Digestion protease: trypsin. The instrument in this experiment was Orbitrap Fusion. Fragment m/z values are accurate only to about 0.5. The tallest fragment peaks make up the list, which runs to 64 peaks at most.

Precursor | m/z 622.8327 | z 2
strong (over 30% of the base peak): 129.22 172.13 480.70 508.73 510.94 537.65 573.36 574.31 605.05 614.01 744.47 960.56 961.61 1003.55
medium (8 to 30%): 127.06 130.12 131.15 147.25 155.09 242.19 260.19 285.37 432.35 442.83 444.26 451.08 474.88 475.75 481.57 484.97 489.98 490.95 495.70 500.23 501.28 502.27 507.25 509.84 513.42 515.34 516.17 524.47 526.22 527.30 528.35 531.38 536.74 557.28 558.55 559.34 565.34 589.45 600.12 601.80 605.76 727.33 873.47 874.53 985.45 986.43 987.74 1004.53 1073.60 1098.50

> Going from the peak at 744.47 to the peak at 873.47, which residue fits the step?
The interval measures 129.00 and matches glutamate (E), residue mass 129.04.

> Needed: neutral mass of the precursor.
Applying (m/z − 1.00728) × 2 yields 1243.651 Da.

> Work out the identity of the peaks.
147.25 [y1 +K] | 260.19 [y2 +L] | 515.34 [y4 +RV] | 744.47 [y6 +ND] | 873.47 [y7 +E] | 960.56 [y8 +S] | 480.70 [y8++] | 1073.60 [y9 +L] | 537.65 [y9++] | 172.13 [b2 +GN] | 501.28 [b5 +LSE] | 985.45 [b9] | 1098.50 [b10 +L] | 129.22 [y1-H2O] | 242.19 [y2-H2O] | 155.09 [b2-NH3] | 614.01 [p-H2O++] | 961.61 [y8 M+1]

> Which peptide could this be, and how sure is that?
GNLSENDRVLK
Chance of being right: 99%

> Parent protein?
Eukaryotic translation initiation factor isoform 4G-1 (EIF(ISO)4G1, Q93ZT6), residues 207 to 217 (shared; other genes: 1).

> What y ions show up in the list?
y1, y2, y4, y6, y7, y8 and y9.

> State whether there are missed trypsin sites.
n = 1; after R8.

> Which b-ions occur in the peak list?
b2, b5, b9 and b10.